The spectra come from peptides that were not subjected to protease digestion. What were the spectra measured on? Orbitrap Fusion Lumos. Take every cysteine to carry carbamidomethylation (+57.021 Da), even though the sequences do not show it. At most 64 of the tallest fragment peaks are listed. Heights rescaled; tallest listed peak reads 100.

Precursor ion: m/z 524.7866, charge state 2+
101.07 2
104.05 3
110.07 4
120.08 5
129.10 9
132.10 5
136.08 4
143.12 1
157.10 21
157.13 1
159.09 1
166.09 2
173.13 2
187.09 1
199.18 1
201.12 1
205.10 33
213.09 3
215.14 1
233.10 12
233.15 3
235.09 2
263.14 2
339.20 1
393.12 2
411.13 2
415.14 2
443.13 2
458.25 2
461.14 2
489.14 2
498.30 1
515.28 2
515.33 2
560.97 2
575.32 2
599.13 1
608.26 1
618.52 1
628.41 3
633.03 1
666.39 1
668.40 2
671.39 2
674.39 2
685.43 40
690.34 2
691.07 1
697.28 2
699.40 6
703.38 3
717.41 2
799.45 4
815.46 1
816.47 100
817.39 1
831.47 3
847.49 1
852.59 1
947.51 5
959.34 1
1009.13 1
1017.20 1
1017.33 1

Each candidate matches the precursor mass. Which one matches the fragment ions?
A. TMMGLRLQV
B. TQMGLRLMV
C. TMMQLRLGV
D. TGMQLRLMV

Pick A, TMMGLRLQV. How many b and y ions does each candidate match? 7 for A, 1 for B, 4 for C and 1 for D.

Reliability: secure, 99%
Fragment matches: 515.33 -> y4 | 628.41 -> y5 | 685.43 -> y6 | 816.47 -> y7 | 947.51 -> y8 | 233.10 -> b2 | 690.34 -> b6 | 498.30 -> y4-NH3 | 668.40 -> y6-NH3 | 799.45 -> y7-NH3 | 205.10 -> a2 | 458.25 -> internal-MGLR | 101.07 -> imm. Q | 104.05 -> imm. M